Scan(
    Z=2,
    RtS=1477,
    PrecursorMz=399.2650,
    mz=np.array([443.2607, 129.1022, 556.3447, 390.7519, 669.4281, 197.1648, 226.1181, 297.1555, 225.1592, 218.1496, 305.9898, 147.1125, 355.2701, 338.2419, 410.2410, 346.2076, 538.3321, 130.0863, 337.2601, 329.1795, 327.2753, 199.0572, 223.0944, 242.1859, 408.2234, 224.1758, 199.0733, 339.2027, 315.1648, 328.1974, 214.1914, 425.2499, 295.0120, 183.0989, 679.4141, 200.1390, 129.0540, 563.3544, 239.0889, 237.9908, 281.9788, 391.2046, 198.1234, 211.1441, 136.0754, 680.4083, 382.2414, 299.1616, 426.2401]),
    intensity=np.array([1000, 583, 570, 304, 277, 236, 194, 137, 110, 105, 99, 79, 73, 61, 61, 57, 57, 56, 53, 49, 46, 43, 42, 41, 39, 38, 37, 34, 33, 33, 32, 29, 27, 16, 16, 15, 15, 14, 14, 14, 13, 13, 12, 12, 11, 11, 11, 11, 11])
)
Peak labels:
y1-H2O+	129.1022
y1-NH3+	130.0863
y1+	147.1125
int PQ-CO	198.1234
y2-H2O+	200.1390
int IP	211.1441
a2+	214.1914
y2+	218.1496
b2-H2O+	224.1758
b2-NH3+	225.1592
int PQ	226.1181
b2+	242.1859
int PQA	297.1555
a3+	327.2753
y3-H2O+	328.1974
y3-NH3+	329.1795
b3-H2O+	337.2601
b3-NH3+	338.2419
int IPQ	339.2027
y3+	346.2076
b3+	355.2701
precursor-NH3++	390.7519
int IPQA	410.2410
y4-H2O+	425.2499
y4+	443.2607
y5+	556.3447
b5-NH3+	563.3544
y6+	669.4281
Top hit: KIIPQAK - very strong, 99%
PTMs: none
Chemical formula: C37H68N10O9
Precursor mass error: -2.0 ppm
Source protein: Spermatid perinuclear RNA-binding protein (STRBP, Q96SI9)
Precursor neutral mass: 796.515 Da

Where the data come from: Taxonomy: Homo sapiens. Digest: trypsin. The experiment used HCD for fragmentation.